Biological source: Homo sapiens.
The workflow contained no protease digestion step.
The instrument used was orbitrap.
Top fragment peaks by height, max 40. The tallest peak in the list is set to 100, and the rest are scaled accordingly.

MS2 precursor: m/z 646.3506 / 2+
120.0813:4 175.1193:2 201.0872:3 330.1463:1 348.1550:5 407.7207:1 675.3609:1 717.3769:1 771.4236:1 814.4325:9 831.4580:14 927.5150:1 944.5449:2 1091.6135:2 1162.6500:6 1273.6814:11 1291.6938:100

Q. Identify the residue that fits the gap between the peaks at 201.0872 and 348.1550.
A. Gap: 147.0678 | Match: phenylalanine (F) | Residue mass: 147.0684

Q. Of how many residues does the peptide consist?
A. It has 11 residues.

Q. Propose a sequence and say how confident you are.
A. EAFLPAFQRGR (0.99)

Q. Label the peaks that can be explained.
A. 120.0813 is F immonium | 175.1193 is y1 | 201.0872 is b2 | 330.1463 is b3-18 | 348.1550 is b3 | 407.7207 is y7-17^2+ | 717.3769 is y6-17 | 814.4325 is y7-17 | 831.4580 is y7 | 927.5150 is y8-17 | 944.5449 is y8 | 1091.6135 is y9 | 1162.6500 is y10 | 1291.6938 is p